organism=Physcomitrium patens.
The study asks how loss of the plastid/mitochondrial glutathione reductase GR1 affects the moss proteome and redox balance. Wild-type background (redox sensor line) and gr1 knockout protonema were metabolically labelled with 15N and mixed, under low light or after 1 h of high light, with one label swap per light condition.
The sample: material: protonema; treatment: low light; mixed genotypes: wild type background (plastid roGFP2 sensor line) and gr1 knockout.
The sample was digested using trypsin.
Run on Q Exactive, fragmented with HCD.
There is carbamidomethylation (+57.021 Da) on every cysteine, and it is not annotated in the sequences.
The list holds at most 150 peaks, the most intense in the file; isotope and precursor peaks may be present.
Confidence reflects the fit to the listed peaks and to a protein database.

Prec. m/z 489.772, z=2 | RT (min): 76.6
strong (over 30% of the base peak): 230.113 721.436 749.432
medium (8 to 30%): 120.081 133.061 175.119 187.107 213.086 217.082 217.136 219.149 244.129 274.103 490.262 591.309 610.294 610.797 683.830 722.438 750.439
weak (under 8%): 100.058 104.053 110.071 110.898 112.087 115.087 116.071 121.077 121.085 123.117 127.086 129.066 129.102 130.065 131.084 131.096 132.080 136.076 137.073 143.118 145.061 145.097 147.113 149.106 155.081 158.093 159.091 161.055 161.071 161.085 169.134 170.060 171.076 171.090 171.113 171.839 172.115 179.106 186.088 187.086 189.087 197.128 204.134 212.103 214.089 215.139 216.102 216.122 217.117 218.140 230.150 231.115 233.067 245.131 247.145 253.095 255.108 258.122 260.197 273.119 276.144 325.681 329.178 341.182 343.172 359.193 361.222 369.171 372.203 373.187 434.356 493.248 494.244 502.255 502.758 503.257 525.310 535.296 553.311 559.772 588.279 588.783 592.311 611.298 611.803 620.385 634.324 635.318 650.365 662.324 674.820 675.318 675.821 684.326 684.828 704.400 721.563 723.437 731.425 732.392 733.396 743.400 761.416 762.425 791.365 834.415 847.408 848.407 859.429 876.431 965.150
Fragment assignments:
- y1, 133.061
- y2, 230.113
- y3, 329.178
- b3, 343.172
- b5, 553.311
- b6, 650.365
- b6^2+, 325.681
- b7, 749.432
- y2-17, 213.086
- b4-17^2+, 212.103
- b5-18, 535.296
- b7-18, 731.425
- b7-17, 732.392
- a7, 721.436
- imm. R-17, 112.087
- y2-17 M+1, 214.089
- y2 M+1, 231.115
- a7 M+1, 722.438
- a7 M+2, 723.437
- b7 M+1, 750.439
Candidate sequences:
#1 EGRPIPVPN (95%)
Backbone bonds with an ion: 5 of 8 | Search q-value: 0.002 | Protein match: NAD-dependent epimerase/dehydratase domain-containing protein (LOC112275182, A9SEW4) | Position in protein: 269-277 | Taxon: Physcomitrium patens | Observed mass: 977.529 Da | Specificity: one end was not made by the enzyme | Stretches of unproven order: E1-R3, P4-I5